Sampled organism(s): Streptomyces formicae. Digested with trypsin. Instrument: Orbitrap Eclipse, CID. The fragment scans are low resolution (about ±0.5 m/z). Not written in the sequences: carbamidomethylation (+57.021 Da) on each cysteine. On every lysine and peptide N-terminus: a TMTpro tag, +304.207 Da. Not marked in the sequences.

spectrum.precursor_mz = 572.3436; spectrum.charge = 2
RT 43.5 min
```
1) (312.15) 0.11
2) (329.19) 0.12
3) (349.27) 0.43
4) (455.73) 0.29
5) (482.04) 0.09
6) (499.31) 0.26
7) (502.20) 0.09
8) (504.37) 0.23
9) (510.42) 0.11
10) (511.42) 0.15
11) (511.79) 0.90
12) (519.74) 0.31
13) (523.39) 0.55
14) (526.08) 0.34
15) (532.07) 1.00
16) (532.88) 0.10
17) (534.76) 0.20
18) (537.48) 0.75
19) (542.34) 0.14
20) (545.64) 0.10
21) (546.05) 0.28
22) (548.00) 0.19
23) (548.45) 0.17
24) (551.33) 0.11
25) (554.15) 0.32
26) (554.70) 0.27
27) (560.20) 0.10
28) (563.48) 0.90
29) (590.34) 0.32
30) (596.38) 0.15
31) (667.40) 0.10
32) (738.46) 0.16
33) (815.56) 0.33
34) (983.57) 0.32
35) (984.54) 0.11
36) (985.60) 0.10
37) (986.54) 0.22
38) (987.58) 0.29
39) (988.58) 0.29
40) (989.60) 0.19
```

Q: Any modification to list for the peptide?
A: Negative.

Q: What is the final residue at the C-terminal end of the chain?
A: It is arginine (R).

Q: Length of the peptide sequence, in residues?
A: The peptide is 9 residues long.

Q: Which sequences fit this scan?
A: TAAPAVPGR
Confidence: secure, 99%
Next best: none in contention

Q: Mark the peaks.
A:
- y3, 329.19
- y5, 499.31
- y6, 596.38
- y7, 667.40
- y8, 738.46
- b3, 548.45
- b6, 815.56
- y3-NH3, 312.15
- prec-H2O²⁺, 563.48

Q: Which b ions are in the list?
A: b3 and b6.